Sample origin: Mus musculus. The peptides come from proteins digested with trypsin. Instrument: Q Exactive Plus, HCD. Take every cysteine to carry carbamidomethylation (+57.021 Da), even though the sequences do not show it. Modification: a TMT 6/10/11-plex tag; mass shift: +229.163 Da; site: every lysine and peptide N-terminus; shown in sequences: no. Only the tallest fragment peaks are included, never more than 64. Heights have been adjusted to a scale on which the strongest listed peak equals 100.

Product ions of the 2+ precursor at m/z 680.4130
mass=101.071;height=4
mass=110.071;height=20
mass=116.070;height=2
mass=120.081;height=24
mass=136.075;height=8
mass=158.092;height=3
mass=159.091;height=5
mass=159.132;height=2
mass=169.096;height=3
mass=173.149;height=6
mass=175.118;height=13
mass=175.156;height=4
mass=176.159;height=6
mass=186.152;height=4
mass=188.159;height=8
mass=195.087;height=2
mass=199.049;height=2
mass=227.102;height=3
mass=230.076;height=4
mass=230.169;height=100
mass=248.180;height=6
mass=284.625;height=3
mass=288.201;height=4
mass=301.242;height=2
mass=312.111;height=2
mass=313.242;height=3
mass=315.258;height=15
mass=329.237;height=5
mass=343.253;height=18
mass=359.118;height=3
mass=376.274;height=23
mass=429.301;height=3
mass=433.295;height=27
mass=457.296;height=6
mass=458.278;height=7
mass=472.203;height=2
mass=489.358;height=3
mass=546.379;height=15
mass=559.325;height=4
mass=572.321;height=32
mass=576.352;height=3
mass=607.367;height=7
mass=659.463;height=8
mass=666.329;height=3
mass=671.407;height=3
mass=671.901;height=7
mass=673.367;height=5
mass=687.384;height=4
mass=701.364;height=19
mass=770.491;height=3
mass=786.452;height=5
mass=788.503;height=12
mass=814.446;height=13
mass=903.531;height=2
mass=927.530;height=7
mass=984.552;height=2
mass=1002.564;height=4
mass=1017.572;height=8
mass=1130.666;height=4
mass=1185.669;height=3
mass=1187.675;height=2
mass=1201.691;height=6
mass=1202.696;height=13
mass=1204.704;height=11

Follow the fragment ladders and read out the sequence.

The precursor m/z of 680.4130 at charge 2+ translates to a neutral mass of 1358.811 Da.

y ions, from the C-terminus, starting at water plus a proton (19.018):
y1 376.274: +357.256 = K(+229.16)
y2 433.295: +57.021 = G
y3 546.379: +113.084 = L/I
y4 659.463: +113.084 = L/I
y5 788.503: +129.040 = E
y6 903.531: +115.028 = D
y7 1017.572: +114.041 = N
From the last y ion to the whole peptide (MH+): 342.25 = L/I with the terminal +229.16

The b series is read from the N-terminus and starts from a proton (1.007):
b1 343.253: +342.246 = L/I with the terminal +229.16
b2 457.296: +114.043 = N
b3 572.321: +115.025 = D
b4 701.364: +129.043 = E
b5 814.446: +113.082 = L/I
b6 927.530: +113.084 = L/I
b7 984.552: +57.022 = G
From the final b ion to the whole peptide (MH+ minus water): 357.26 = K(+229.16)

Result: LNDELLGK, 1358.818 Da (calculated). The mass differences alone cannot distinguish L from I.

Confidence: 0.99
Peaks accounted for: whole tag 230.169, a1 315.258, b1 343.253, internal NDE 359.118, y1 376.274, a2 429.301, y2 433.295, b2 457.296, internal NDEL 472.203, y3 546.379, b3 572.321, y4 659.463, prec-H2O++ 671.407, prec-NH3++ 671.901, a4 673.367, b4 701.364, y5-H2O 770.491, a5 786.452, y5 788.503, b5 814.446, y6 903.531, b6 927.530, b7 984.552, y7 1017.572